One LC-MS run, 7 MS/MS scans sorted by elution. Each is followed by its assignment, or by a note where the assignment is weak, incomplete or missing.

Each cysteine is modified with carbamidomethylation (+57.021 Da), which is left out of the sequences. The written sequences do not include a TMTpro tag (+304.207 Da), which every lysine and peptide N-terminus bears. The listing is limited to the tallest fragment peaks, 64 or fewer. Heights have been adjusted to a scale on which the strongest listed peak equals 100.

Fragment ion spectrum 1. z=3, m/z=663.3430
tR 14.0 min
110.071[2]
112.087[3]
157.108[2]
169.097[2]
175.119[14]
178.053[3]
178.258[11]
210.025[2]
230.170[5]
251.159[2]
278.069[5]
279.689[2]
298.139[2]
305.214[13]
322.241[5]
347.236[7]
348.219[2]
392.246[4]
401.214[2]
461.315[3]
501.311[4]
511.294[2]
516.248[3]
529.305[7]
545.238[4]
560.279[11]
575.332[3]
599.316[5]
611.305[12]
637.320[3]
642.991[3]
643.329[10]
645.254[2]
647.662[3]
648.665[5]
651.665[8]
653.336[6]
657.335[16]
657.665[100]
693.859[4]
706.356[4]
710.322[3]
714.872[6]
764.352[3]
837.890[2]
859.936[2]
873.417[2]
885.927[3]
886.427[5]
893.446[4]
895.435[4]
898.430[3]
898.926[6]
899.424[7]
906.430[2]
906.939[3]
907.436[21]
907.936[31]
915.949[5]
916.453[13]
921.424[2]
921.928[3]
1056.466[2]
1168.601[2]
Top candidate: RMFGGSGTSSRPSSNR (about even)
Neutral mass: 1987.007 Da
Interpreted peaks:
110.071[2] (?)
112.087[3] (imm(R-NH3))
157.108[2] (y1-H2O)
169.097[2] (?)
175.119[14] (y1)
178.053[3] (?)
178.258[11] (?)
210.025[2] (?)
230.170[5] (?)
251.159[2] (?)
278.069[5] (?)
279.689[2] (?)
298.139[2] (?)
305.214[13] (intact tag)
322.241[5] (?)
347.236[7] (?)
348.219[2] (?)
392.246[4] (?)
401.214[2] (?)
461.315[3] (b1)
501.311[4] (?)
511.294[2] (?)
516.248[3] (y10-NH3²⁺)
529.305[7] (?)
545.238[4] (?)
560.279[11] (y5)
575.332[3] (b2-NH3)
599.316[5] (?)
611.305[12] (?)
637.320[3] (?)
642.991[3] (?)
643.329[10] (?)
645.254[2] (?)
647.662[3] (?)
648.665[5] (?)
651.665[8] (?)
653.336[6] (?)
657.335[16] (p-H2O³⁺)
657.665[100] (p-NH3³⁺)
693.859[4] (?)
706.356[4] (b11-NH3²⁺)
710.322[3] (?)
714.872[6] (b11²⁺)
764.352[3] (y15²⁺)
837.890[2] (?)
859.936[2] (?)
873.417[2] (y8-NH3)
885.927[3] (?)
886.427[5] (?)
893.446[4] (?)
895.435[4] (?)
898.430[3] (?)
898.926[6] (?)
899.424[7] (?)
906.430[2] (?)
906.939[3] (?)
907.436[21] (?)
907.936[31] (?)
915.949[5] (?)
916.453[13] (?)
921.424[2] (?)
921.928[3] (?)
1056.466[2] (?)
1168.601[2] (?)

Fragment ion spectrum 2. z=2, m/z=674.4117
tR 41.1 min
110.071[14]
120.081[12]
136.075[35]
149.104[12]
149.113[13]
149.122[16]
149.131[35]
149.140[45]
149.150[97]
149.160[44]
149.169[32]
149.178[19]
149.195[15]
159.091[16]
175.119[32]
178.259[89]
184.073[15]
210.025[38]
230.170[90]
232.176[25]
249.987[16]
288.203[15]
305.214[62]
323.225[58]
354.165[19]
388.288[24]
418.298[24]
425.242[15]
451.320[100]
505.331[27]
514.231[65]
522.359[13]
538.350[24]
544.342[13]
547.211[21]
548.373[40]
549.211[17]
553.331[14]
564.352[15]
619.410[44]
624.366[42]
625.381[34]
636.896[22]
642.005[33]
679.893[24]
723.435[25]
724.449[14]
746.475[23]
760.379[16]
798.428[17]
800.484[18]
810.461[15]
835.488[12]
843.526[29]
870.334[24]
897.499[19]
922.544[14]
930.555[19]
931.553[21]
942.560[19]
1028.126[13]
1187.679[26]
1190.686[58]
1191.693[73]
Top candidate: TFAVSSK (almost certain)
Mods: only the fixed ones | Elemental formula: C49[13C]14H104N10[15N]4O17 | Precursor mass error: +2.5 ppm | Matched intensity: 20% | Bonds covered: 6 of 6 | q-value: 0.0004 | Neutral mass: 1346.809 Da
Interpreted peaks:
110.071[14] (?)
120.081[12] (imm(F))
136.075[35] (?)
149.104[12] (?)
149.113[13] (?)
149.122[16] (?)
149.131[35] (?)
149.140[45] (?)
149.150[97] (?)
149.160[44] (?)
149.169[32] (?)
149.178[19] (?)
149.195[15] (?)
159.091[16] (?)
175.119[32] (?)
178.259[89] (?)
184.073[15] (?)
210.025[38] (?)
230.170[90] (?)
232.176[25] (?)
249.987[16] (?)
288.203[15] (?)
305.214[62] (intact tag)
323.225[58] (?)
354.165[19] (?)
388.288[24] (?)
418.298[24] (?)
425.242[15] (?)
451.320[100] (y1)
505.331[27] (?)
514.231[65] (?)
522.359[13] (?)
538.350[24] (y2)
544.342[13] (?)
547.211[21] (?)
548.373[40] (?)
549.211[17] (?)
553.331[14] (b2)
564.352[15] (?)
619.410[44] (?)
624.366[42] (b3)
625.381[34] (y3)
636.896[22] (?)
642.005[33] (?)
679.893[24] (?)
723.435[25] (b4)
724.449[14] (y4)
746.475[23] (?)
760.379[16] (?)
798.428[17] (?)
800.484[18] (?)
810.461[15] (b5)
835.488[12] (?)
843.526[29] (?)
870.334[24] (?)
897.499[19] (b6)
922.544[14] (?)
930.555[19] (?)
931.553[21] (?)
942.560[19] (y6)
1028.126[13] (?)
1187.679[26] (?)
1190.686[58] (?)
1191.693[73] (?)

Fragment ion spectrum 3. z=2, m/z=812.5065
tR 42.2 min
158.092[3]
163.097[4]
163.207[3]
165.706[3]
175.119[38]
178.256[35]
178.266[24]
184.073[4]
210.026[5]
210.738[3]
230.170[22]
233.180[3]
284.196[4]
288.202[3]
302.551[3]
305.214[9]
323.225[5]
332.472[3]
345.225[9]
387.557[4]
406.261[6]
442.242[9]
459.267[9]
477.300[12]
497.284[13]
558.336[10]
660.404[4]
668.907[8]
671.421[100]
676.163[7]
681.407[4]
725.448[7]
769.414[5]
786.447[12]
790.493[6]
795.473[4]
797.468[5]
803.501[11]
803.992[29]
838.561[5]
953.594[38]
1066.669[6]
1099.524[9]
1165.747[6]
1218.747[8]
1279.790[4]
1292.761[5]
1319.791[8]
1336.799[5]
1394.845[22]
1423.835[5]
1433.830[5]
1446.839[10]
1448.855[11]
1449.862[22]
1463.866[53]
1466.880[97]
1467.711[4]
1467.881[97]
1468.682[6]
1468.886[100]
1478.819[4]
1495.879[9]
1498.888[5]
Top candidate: TKDIVNGLR (almost certain)
Mods: only the fixed ones | Elemental formula: C59[13C]14H128N16[15N]4O20 | Precursor mass error: +1.2 ppm | Matched intensity: 35% | Bonds covered: 8 of 8 | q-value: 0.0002 | Neutral mass: 1622.998 Da
Interpreted peaks:
158.092[3] (y1-NH3)
163.097[4] (?)
163.207[3] (?)
165.706[3] (?)
175.119[38] (y1)
178.256[35] (?)
178.266[24] (?)
184.073[4] (?)
210.026[5] (?)
210.738[3] (?)
230.170[22] (?)
233.180[3] (?)
284.196[4] (?)
288.202[3] (y2)
302.551[3] (?)
305.214[9] (intact tag)
323.225[5] (?)
332.472[3] (?)
345.225[9] (y3)
387.557[4] (?)
406.261[6] (b1)
442.242[9] (y4-NH3)
459.267[9] (y4)
477.300[12] (?)
497.284[13] (?)
558.336[10] (y5)
660.404[4] (?)
668.907[8] (b7²⁺)
671.421[100] (y6)
676.163[7] (?)
681.407[4] (?)
725.448[7] (b8²⁺)
769.414[5] (y7-NH3)
786.447[12] (y7)
790.493[6] (?)
795.473[4] (?)
797.468[5] (?)
803.501[11] (p-H2O²⁺)
803.992[29] (p-NH3²⁺)
838.561[5] (b2)
953.594[38] (b3)
1066.669[6] (b4)
1099.524[9] (?)
1165.747[6] (b5)
1218.747[8] (y8)
1279.790[4] (b6)
1292.761[5] (?)
1319.791[8] (b7-NH3)
1336.799[5] (b7)
1394.845[22] (?)
1423.835[5] (?)
1433.830[5] (?)
1446.839[10] (?)
1448.855[11] (?)
1449.862[22] (?)
1463.866[53] (?)
1466.880[97] (?)
1467.711[4] (?)
1467.881[97] (?)
1468.682[6] (?)
1468.886[100] (?)
1478.819[4] (?)
1495.879[9] (?)
1498.888[5] (?)

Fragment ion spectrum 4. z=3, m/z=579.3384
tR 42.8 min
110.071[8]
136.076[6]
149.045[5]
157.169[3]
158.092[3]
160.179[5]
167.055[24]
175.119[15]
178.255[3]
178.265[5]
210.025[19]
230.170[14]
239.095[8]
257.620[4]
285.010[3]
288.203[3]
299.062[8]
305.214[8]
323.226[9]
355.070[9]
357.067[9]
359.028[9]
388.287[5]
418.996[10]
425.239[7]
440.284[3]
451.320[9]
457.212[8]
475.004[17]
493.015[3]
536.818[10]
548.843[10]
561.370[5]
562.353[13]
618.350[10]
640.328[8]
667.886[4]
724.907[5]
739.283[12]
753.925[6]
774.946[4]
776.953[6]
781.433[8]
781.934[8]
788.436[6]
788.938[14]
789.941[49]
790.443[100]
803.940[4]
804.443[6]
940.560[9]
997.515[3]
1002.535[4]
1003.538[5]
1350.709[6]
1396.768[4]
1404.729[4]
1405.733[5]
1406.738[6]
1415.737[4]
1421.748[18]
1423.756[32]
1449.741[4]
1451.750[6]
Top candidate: YGDKYVNLR (highly likely)
Mods: only the fixed ones | Elemental formula: C67[13C]14H128N16[15N]4O21 | Precursor mass error: +1.1 ppm | Matched intensity: 13% | Bonds covered: 6 of 8 | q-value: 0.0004 | Neutral mass: 1734.993 Da
Interpreted peaks:
110.071[8] (?)
136.076[6] (imm(Y))
149.045[5] (?)
157.169[3] (?)
158.092[3] (y1-NH3)
160.179[5] (?)
167.055[24] (?)
175.119[15] (y1)
178.255[3] (?)
178.265[5] (?)
210.025[19] (?)
230.170[14] (?)
239.095[8] (?)
257.620[4] (?)
285.010[3] (?)
288.203[3] (y2)
299.062[8] (?)
305.214[8] (intact tag)
323.226[9] (?)
355.070[9] (?)
357.067[9] (?)
359.028[9] (?)
388.287[5] (?)
418.996[10] (?)
425.239[7] (?)
440.284[3] (a1)
451.320[9] (?)
457.212[8] (?)
475.004[17] (?)
493.015[3] (?)
536.818[10] (b4²⁺)
548.843[10] (y6²⁺)
561.370[5] (?)
562.353[13] (?)
618.350[10] (b5²⁺)
640.328[8] (b3)
667.886[4] (b6²⁺)
724.907[5] (b7²⁺)
739.283[12] (?)
753.925[6] (?)
774.946[4] (?)
776.953[6] (?)
781.433[8] (?)
781.934[8] (?)
788.436[6] (?)
788.938[14] (?)
789.941[49] (?)
790.443[100] (?)
803.940[4] (?)
804.443[6] (?)
940.560[9] (?)
997.515[3] (?)
1002.535[4] (?)
1003.538[5] (?)
1350.709[6] (?)
1396.768[4] (?)
1404.729[4] (?)
1405.733[5] (?)
1406.738[6] (?)
1415.737[4] (?)
1421.748[18] (?)
1423.756[32] (?)
1449.741[4] (?)
1451.750[6] (?)

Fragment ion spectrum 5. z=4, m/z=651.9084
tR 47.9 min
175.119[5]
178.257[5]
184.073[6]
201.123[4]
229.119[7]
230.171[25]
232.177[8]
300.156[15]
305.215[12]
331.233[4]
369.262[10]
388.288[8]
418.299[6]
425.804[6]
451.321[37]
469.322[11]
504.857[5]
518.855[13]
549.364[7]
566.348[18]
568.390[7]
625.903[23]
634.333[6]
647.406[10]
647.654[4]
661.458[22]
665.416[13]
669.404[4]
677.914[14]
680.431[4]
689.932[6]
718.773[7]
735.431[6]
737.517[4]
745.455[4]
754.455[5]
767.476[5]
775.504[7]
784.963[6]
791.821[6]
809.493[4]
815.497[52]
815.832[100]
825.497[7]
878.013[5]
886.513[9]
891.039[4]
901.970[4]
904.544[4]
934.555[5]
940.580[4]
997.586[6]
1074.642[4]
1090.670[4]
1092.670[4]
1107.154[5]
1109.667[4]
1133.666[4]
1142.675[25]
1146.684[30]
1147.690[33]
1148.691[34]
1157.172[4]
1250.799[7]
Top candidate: KLSVVDQEKVDK (almost certain)
Mods: only the fixed ones | Elemental formula: C92[13C]28H206N20[15N]8O33 | Precursor mass error: +1.6 ppm | Matched intensity: 34% | Bonds covered: 11 of 11 | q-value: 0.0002 | Neutral mass: 2603.604 Da
Interpreted peaks:
175.119[5] (?)
178.257[5] (?)
184.073[6] (?)
201.123[4] (?)
229.119[7] (?)
230.171[25] (?)
232.177[8] (?)
300.156[15] (?)
305.215[12] (intact tag)
331.233[4] (?)
369.262[10] (b1²⁺)
388.288[8] (?)
418.299[6] (?)
425.804[6] (b2²⁺)
451.321[37] (y1)
469.322[11] (b3²⁺)
504.857[5] (?)
518.855[13] (b4²⁺)
549.364[7] (y4²⁺)
566.348[18] (y2)
568.390[7] (b5²⁺)
625.903[23] (b6²⁺)
634.333[6] (?)
647.406[10] (b9³⁺)
647.654[4] (p-NH3⁴⁺)
661.458[22] (?)
665.416[13] (y3)
669.404[4] (y6-NH3²⁺)
677.914[14] (y6²⁺)
680.431[4] (b10³⁺)
689.932[6] (b7²⁺)
718.773[7] (b11³⁺)
735.431[6] (y7²⁺)
737.517[4] (b1)
745.455[4] (b8-H2O²⁺)
754.455[5] (b8²⁺)
767.476[5] (?)
775.504[7] (?)
784.963[6] (y8²⁺)
791.821[6] (?)
809.493[4] (?)
815.497[52] (?)
815.832[100] (?)
825.497[7] (y9-H2O²⁺)
878.013[5] (y10²⁺)
886.513[9] (?)
891.039[4] (?)
901.970[4] (?)
904.544[4] (?)
934.555[5] (y11²⁺)
940.580[4] (?)
997.586[6] (?)
1074.642[4] (?)
1090.670[4] (?)
1092.670[4] (?)
1107.154[5] (?)
1109.667[4] (?)
1133.666[4] (?)
1142.675[25] (?)
1146.684[30] (?)
1147.690[33] (?)
1148.691[34] (?)
1157.172[4] (?)
1250.799[7] (b6)

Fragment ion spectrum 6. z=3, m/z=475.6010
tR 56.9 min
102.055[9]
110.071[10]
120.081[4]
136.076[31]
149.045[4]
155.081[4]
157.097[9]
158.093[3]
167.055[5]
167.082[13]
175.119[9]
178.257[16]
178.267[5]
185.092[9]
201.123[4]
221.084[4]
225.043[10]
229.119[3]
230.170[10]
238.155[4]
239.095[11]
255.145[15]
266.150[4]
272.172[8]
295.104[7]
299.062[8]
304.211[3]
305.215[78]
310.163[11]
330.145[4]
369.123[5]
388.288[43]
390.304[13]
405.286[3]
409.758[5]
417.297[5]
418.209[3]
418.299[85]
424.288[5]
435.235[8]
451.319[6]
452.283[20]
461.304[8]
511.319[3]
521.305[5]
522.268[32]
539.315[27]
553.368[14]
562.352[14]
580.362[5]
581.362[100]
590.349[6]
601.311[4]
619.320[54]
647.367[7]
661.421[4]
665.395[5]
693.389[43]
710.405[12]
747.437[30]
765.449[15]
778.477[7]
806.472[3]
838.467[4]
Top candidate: FSPGIPSYPR (almost certain)
Mods: only the fixed ones | Elemental formula: C61[13C]7H102N14[15N]2O17 | Precursor mass error: +1.9 ppm | Matched intensity: 41% | Bonds covered: 8 of 9 | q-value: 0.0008 | Neutral mass: 1423.781 Da
Interpreted peaks:
102.055[9] (?)
110.071[10] (?)
120.081[4] (imm(F))
136.076[31] (imm(Y))
149.045[4] (?)
155.081[4] (?)
157.097[9] (?)
158.093[3] (y1-NH3)
167.055[5] (?)
167.082[13] (?)
175.119[9] (y1)
178.257[16] (?)
178.267[5] (?)
185.092[9] (?)
201.123[4] (?)
221.084[4] (?)
225.043[10] (?)
229.119[3] (?)
230.170[10] (?)
238.155[4] (?)
239.095[11] (?)
255.145[15] (y2-NH3)
266.150[4] (?)
272.172[8] (y2)
295.104[7] (?)
299.062[8] (?)
304.211[3] (?)
305.215[78] (intact tag)
310.163[11] (y5²⁺)
330.145[4] (?)
369.123[5] (?)
388.288[43] (?)
390.304[13] (?)
405.286[3] (?)
409.758[5] (?)
417.297[5] (?)
418.209[3] (y3-NH3)
418.299[85] (?)
424.288[5] (a1)
435.235[8] (y3)
451.319[6] (?)
452.283[20] (b1)
461.304[8] (?)
511.319[3] (a2)
521.305[5] (b2-H2O)
522.268[32] (y4)
539.315[27] (b2)
553.368[14] (?)
562.352[14] (?)
580.362[5] (?)
581.362[100] (?)
590.349[6] (?)
601.311[4] (y5-H2O)
619.320[54] (y5)
647.367[7] (?)
661.421[4] (?)
665.395[5] (a4)
693.389[43] (b4)
710.405[12] (?)
747.437[30] (?)
765.449[15] (?)
778.477[7] (a5)
806.472[3] (b5)
838.467[4] (?)

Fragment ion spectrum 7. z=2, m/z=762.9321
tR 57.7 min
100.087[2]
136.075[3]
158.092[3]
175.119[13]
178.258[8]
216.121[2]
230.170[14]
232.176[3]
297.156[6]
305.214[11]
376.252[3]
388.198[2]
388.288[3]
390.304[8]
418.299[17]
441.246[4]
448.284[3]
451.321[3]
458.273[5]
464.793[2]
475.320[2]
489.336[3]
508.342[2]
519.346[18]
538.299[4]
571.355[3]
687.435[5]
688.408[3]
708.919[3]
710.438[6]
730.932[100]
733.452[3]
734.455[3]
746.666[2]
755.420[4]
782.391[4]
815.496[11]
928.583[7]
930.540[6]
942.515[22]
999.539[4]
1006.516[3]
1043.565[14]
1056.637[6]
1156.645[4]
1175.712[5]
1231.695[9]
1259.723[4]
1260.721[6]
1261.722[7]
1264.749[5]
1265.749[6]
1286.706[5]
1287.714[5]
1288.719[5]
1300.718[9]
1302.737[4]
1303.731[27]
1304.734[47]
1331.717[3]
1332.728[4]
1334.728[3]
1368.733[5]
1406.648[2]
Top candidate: LTPAQLQFM(ox)R (almost certain)
Mods: oxidation on M9 | Elemental formula: C62[13C]7H114N16[15N]2O18S | Precursor mass error: +2.7 ppm | Matched intensity: 47% | Bonds covered: 7 of 9 | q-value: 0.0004 | Neutral mass: 1523.850 Da
Interpreted peaks:
100.087[2] (?)
136.075[3] (?)
158.092[3] (y1-NH3)
175.119[13] (y1)
178.258[8] (?)
216.121[2] (?)
230.170[14] (?)
232.176[3] (?)
297.156[6] (?)
305.214[11] (intact tag)
376.252[3] (?)
388.198[2] (?)
388.288[3] (?)
390.304[8] (a1)
418.299[17] (b1)
441.246[4] (?)
448.284[3] (?)
451.321[3] (?)
458.273[5] (?)
464.793[2] (?)
475.320[2] (?)
489.336[3] (?)
508.342[2] (?)
519.346[18] (b2)
538.299[4] (?)
571.355[3] (?)
687.435[5] (b4)
688.408[3] (?)
708.919[3] (?)
710.438[6] (?)
730.932[100] (p-CH4SO²⁺)
733.452[3] (?)
734.455[3] (?)
746.666[2] (?)
755.420[4] (?)
782.391[4] (?)
815.496[11] (b5)
928.583[7] (b6)
930.540[6] (?)
942.515[22] (y8-CH4SO)
999.539[4] (?)
1006.516[3] (y8)
1043.565[14] (y9-CH4SO)
1056.637[6] (b7)
1156.645[4] (?)
1175.712[5] (?)
1231.695[9] (?)
1259.723[4] (?)
1260.721[6] (?)
1261.722[7] (?)
1264.749[5] (?)
1265.749[6] (?)
1286.706[5] (?)
1287.714[5] (?)
1288.719[5] (?)
1300.718[9] (?)
1302.737[4] (?)
1303.731[27] (?)
1304.734[47] (?)
1331.717[3] (?)
1332.728[4] (b9-H2O)
1334.728[3] (?)
1368.733[5] (?)
1406.648[2] (?)

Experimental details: The sample under study is from Mus musculus. Experimental condition: material: heart. Digest: trypsin. Fragmentation: HCD; instrument: Orbitrap Fusion Lumos.